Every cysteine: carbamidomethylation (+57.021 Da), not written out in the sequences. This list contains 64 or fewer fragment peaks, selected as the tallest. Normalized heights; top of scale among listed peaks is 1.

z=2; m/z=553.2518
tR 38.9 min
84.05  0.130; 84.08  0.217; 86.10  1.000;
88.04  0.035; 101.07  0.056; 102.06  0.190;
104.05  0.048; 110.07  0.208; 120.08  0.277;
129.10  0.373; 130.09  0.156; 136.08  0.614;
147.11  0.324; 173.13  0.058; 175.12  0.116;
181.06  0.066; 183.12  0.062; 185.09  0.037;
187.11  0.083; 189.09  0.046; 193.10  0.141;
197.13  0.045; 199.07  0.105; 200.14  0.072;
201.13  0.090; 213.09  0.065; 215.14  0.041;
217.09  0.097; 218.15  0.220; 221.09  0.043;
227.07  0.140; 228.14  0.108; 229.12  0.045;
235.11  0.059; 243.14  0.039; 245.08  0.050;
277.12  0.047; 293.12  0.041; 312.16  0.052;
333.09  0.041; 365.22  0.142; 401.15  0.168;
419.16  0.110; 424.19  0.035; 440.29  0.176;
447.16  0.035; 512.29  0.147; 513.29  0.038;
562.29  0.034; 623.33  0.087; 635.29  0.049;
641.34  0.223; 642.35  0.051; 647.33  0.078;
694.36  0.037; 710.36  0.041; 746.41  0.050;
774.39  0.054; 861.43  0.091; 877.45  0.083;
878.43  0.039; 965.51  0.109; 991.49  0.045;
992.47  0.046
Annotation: 147.11: y1, 218.15: y2, 365.22: y3, 512.29: y4, 641.34: y5, 861.43: y7, 245.08: b2, 129.10: y1-H2O, 130.09: y1-NH3, 200.14: y2-H2O, 201.13: y2-NH3, 623.33: y5-H2O, 312.16: y5-H2O^2+, 227.07: b2-H2O, 447.16: b4-H2O, 102.06: a1, 217.09: a2, 424.19: int EFF, 84.05: Imm-E-H2O, 84.08: Imm-K-NH3, 88.04: Imm-D, 120.08: Imm-F, 136.08: Imm-Y
Peptide candidates: {"EDGYEFFAK": "very high"}
Modifications: none
Molecular formula: C52H68N10O17
Calculated monoisotopic mass: 1104.4764 Da
Precursor error: +11.4 ppm
Matched intensity: 50%
Bond coverage: 6 of 8
Measured neutral mass: 1104.489 Da
Specificity: one end was not made by the enzyme
Order taken from the database: E1-D2, G3-Y4

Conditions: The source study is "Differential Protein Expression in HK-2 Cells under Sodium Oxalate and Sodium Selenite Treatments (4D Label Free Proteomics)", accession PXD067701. The sample was obtained from Homo sapiens. Sample conditions: strain: HK-2; material: cells. Protease for the digest: trypsin. Setup: Q Exactive, HCD.